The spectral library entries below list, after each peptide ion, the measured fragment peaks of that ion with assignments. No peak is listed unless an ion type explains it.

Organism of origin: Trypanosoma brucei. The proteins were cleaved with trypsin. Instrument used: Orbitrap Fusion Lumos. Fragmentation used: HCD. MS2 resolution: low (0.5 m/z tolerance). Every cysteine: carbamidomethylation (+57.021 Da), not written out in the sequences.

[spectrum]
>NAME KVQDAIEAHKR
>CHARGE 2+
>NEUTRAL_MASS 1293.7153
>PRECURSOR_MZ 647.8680
m/z 175.15 intensiteit 378 [y1]
m/z 200.27 intensiteit 59 [a2]
m/z 210.22 intensiteit 100 [b2-H2O]
m/z 228.21 intensiteit 164 [b2]
m/z 303.20 intensiteit 112 [y2]
m/z 338.22 intensiteit 121 [b3-H2O]
m/z 356.26 intensiteit 95 [b3]
m/z 440.31 intensiteit 156 [y3]
m/z 454.36 intensiteit 61 [b4-NH3]
m/z 470.38 intensiteit 61 [y8^2]
m/z 471.30 intensiteit 195 [b4]
m/z 494.37 intensiteit 68 [y4-NH3]
m/z 511.40 intensiteit 340 [y4]
m/z 512.38 intensiteit 105 [y4 isotope]
m/z 514.40 intensiteit 93 [a5]
m/z 534.47 intensiteit 341 [y9^2]
m/z 542.30 intensiteit 88 [b5]
m/z 640.37 intensiteit 478 [y5]
m/z 641.42 intensiteit 117 [y5 isotope]
m/z 753.53 intensiteit 346 [y6]
m/z 754.49 intensiteit 107 [y6 isotope]
m/z 824.55 intensiteit 502 [y7]
m/z 825.54 intensiteit 265 [y7 isotope]
m/z 922.58 intensiteit 60 [y8-NH3]
m/z 939.59 intensiteit 679 [y8]
m/z 940.62 intensiteit 315 [y8 isotope]
m/z 992.60 intensiteit 55 [b9]
m/z 1049.62 intensiteit 81 [y9-H2O]
m/z 1050.62 intensiteit 193 [y9-NH3]
m/z 1051.67 intensiteit 81 [y9-NH3 isotope]
m/z 1067.68 intensiteit 999 [y9]
m/z 1068.66 intensiteit 444 [y9 isotope]
m/z 1120.70 intensiteit 84 [b10]
m/z 1121.68 intensiteit 57 [b10 isotope]
m/z 1166.79 intensiteit 485 [y10]
m/z 1167.79 intensiteit 260 [y10 isotope]
Reliability: firm, 99%

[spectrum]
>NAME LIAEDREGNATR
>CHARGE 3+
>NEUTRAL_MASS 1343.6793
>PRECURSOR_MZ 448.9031
m/z 175.16 intensiteit 682 [y1]
m/z 199.23 intensiteit 822 [a2]
m/z 227.14 intensiteit 236 [b2]
m/z 276.14 intensiteit 119 [y2]
m/z 347.31 intensiteit 168 [y3]
m/z 402.34 intensiteit 538 [y7^2]
m/z 459.90 intensiteit 609 [y8^2]
m/z 518.29 intensiteit 215 [y5]
m/z 524.44 intensiteit 154 [y9^2]
m/z 559.81 intensiteit 999 [y10^2]
m/z 616.55 intensiteit 483 [y11^2]
m/z 647.33 intensiteit 267 [y6]
m/z 648.27 intensiteit 90 [y6 isotope]
Reliability: firm, 99%